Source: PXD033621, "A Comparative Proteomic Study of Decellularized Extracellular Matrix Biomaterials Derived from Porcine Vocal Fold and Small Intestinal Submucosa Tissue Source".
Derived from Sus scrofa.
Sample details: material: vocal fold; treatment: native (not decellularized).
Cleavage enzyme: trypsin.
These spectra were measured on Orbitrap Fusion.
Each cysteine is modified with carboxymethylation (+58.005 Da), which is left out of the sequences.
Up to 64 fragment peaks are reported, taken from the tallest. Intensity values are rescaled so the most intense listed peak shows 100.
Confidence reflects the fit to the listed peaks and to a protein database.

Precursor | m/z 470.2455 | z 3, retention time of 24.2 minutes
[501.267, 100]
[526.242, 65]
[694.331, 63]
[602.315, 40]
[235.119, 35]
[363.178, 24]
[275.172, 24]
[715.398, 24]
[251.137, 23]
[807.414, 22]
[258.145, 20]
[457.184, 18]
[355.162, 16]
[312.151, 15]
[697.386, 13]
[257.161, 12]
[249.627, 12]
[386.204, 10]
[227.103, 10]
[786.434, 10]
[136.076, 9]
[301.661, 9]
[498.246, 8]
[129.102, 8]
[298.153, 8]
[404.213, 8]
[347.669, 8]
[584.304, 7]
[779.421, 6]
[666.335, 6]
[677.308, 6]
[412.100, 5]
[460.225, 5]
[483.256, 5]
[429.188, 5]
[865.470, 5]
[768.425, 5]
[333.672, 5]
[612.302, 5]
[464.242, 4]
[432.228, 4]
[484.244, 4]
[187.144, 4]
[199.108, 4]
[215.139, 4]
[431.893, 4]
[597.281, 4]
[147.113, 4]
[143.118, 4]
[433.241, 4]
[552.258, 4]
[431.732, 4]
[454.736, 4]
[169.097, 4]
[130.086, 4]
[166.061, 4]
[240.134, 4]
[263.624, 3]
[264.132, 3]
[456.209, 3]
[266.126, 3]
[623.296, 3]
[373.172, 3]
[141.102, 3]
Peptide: PHQYPALTPEQK (prob. 99%)
Elemental formula: C64H97N17O19 | Precursor error: +0.0 ppm | Backbone bonds with an ion: 10 of 11 | Order not fixed by the main ion series: P1-H2
Peak assignments:
[501.267, 100] y4
[526.242, 65] b4
[694.331, 63] b6
[602.315, 40] y5
[235.119, 35] b2
[363.178, 24] b3
[275.172, 24] y2
[715.398, 24] y6
[251.137, 23] y4^2
[807.414, 22] b7
[258.145, 20] y2-17
[457.184, 18] ?
[355.162, 16] int. PEQ
[312.151, 15] b5^2
[697.386, 13] y6-18
[257.161, 12] y2-18
[249.627, 12] ?
[386.204, 10] y3-18
[227.103, 10] int. PE
[786.434, 10] y7
[136.076, 9] imm. Y
[301.661, 9] y5^2
[498.246, 8] a4
[129.102, 8] y1-18
[298.153, 8] ?
[404.213, 8] y3
[347.669, 8] b6^2
[584.304, 7] y5-18
[779.421, 6] a7
[666.335, 6] a6
[677.308, 6] b6-17
[412.100, 5] ?
[460.225, 5] ?
[483.256, 5] y4-18
[429.188, 5] int. HQY
[865.470, 5] y8-18
[768.425, 5] y7-18
[333.672, 5] ?
[612.302, 5] ?
[464.242, 4] precursor-18^3
[432.228, 4] ?
[484.244, 4] y4-17
[187.144, 4] int. LT-28
[199.108, 4] int. TP
[215.139, 4] int. LT
[431.893, 4] ?
[597.281, 4] ?
[147.113, 4] y1
[143.118, 4] ?
[433.241, 4] y8-18^2
[552.258, 4] ?
[431.732, 4] ?
[454.736, 4] b8^2
[169.097, 4] int. PA
[130.086, 4] y1-17
[166.061, 4] ?
[240.134, 4] ?
[263.624, 3] b4^2
[264.132, 3] ?
[456.209, 3] int. TPEQ
[266.126, 3] int. HQ
[623.296, 3] b5
[373.172, 3] ?
[141.102, 3] int. PA-28